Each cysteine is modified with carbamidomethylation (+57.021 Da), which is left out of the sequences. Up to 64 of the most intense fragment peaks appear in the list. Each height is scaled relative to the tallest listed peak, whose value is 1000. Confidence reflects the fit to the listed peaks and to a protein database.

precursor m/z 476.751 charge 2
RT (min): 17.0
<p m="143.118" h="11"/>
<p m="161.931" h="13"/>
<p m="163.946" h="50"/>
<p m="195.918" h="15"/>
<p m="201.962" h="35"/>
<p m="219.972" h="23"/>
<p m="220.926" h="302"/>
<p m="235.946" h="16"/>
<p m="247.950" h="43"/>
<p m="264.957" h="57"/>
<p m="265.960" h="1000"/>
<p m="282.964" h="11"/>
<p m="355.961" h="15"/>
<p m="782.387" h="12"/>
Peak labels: a2 = 143.118, y6 = 782.387
Matches: {"AVVDQQHR": "60%", "none of these": "40%"}
Observed mass: 951.487 Da

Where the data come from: The sample was obtained from Homo sapiens. Proteins were proteolysed with trypsin. The mass spectrometer used was Orbitrap Eclipse, with HCD as the fragmentation method.